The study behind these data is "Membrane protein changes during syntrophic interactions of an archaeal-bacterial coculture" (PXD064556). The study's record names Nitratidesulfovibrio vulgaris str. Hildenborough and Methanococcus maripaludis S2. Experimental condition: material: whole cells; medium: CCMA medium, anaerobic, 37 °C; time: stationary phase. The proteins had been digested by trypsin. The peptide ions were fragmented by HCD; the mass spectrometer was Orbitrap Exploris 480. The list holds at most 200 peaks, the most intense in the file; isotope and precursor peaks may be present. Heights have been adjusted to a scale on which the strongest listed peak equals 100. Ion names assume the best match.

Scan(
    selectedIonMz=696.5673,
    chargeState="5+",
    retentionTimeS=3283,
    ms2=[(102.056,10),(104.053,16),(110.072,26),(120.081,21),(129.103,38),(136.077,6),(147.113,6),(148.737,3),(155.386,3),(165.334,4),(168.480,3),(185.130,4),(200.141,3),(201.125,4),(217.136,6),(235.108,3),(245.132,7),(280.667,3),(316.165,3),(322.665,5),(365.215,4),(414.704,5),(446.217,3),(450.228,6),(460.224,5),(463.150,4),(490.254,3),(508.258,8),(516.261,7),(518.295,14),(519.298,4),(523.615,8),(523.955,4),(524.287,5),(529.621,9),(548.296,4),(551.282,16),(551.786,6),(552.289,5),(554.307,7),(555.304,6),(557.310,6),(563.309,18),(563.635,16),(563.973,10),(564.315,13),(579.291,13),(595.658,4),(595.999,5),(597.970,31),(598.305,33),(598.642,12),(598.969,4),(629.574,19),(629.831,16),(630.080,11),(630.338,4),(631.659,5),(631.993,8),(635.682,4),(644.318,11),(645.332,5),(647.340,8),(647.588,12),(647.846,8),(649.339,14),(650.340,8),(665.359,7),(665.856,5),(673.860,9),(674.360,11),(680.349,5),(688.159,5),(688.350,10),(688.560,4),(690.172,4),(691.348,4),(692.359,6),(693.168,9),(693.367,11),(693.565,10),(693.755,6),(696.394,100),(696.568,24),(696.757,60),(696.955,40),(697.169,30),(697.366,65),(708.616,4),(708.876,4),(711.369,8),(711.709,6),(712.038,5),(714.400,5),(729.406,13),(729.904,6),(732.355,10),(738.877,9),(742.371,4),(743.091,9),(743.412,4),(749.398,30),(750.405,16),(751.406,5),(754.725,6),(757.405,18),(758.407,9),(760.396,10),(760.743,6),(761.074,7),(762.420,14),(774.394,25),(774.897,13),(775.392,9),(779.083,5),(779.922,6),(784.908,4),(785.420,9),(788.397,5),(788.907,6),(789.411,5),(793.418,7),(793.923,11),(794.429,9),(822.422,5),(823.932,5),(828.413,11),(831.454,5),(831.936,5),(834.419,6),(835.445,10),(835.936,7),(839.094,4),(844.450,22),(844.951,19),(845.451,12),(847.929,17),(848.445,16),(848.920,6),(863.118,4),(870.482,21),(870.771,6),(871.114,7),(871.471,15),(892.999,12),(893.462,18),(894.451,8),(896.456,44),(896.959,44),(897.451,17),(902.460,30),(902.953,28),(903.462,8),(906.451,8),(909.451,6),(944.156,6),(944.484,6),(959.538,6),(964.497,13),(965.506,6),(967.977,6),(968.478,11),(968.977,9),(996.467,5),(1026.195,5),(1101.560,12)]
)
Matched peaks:
mz,ion
102.056,Imm-E
104.053,Imm-M
110.072,Imm-H
120.081,b2-NH3++
129.103,y1-H2O+
147.113,y1+
200.141,int AK
217.136,int PF-CO
245.132,int PF
316.165,y7-H2O++
322.665,b5++
460.224,int KEMA
516.261,b4+
518.295,y6+
519.298,y6+ iso1
529.621,b13+++
551.282,y11++
551.786,y11++ iso1
552.289,y11++ iso2
563.309,b14+++
595.658,b15+++
597.970,y17+++
598.305,y17+++ iso1
598.642,y17+++ iso2
629.831,b10++
630.338,b10++ iso1
631.659,y18+++
631.993,y18+++ iso1
644.318,b5+
649.339,y7+
650.340,y7+ iso1
665.359,b11++
665.856,b11++ iso1
674.360,y13++
691.348,int PFAEFV
693.168,precursor-NH3^5
693.367,precursor-NH3^5 iso1
693.565,precursor-NH3^5 iso2
696.568,precursor^5
711.369,b18+++
711.709,b18+++ iso1
712.038,b18+++ iso2
729.406,b12++
729.904,b12++ iso1
738.877,y14++
757.405,b6+
758.407,b6+ iso1
760.396,b19+++
762.420,y8+
774.394,y15++
774.897,y15++ iso1
775.392,y15++ iso2
785.420,b13-NH3++
793.418,b20+++
793.923,b13++
794.429,b13++ iso1
835.445,b14-H2O++
835.936,b14-NH3++
839.094,b21+++
844.450,b14++
844.951,b14++ iso1
845.451,b14++ iso2
847.929,y16++
870.482,b7+
893.462,y9+
896.456,y17++
896.959,y17++ iso1
906.451,b23+++
944.156,b24+++
944.484,b24+++ iso1
964.497,y10+
965.506,y10+ iso1
1101.560,y11+
Proposed sequence: VRMEQIIKEMAKETPFAEFVHAMLMGGLGSK (confidence 99%)
Theoretical neutral mass: 3477.7645 Da; Mass error: +10.2 ppm; Share of listed intensity explained: 48%; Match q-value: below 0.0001; From protein: Small ribosomal subunit protein eS1 (rps3ae, Q6LZG0); Protein positions: 145-175; Taxon: Methanococcus maripaludis; Precursor neutral mass: 3477.800 Da; Residues whose order the peaks leave open: V1-E4, K8-M10, G26-S30